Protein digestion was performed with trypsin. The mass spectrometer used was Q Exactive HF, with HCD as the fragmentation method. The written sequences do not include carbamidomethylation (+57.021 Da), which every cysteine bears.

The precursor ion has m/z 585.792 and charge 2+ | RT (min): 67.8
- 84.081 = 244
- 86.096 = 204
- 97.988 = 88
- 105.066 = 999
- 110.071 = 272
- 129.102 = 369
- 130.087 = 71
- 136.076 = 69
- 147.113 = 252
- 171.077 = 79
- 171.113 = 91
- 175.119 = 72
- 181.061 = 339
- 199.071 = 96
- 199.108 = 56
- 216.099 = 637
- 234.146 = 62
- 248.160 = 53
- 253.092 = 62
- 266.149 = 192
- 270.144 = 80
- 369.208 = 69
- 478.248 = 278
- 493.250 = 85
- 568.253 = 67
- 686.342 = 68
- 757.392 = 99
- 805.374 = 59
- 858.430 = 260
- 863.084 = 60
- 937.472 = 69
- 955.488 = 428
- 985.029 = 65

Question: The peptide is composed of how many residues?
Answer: Number of residues: 10.

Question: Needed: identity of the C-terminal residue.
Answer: Residue: lysine (K).

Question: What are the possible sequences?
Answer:
1) SQPTAVYNYK (near certain, 99%)

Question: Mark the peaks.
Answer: b2+ = 216.099 | y8+ = 955.488 | y1-H2O+ = 129.102 | y8++ = 478.248 | y7+ = 858.430 | y1+ = 147.113 | K-NH3 immonium = 84.081 | y6+ = 757.392 | b2-NH3+ = 199.071 | int PTA = 270.144 | y1-NH3+ = 130.087 | Y immonium = 136.076 | y8-H2O+ = 937.472 | y5+ = 686.342

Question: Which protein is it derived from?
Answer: TEStin (Human testis-derived transcript) homolog (tes-1, Q17525), residues 125 to 134.

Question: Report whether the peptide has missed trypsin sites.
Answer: No site was missed.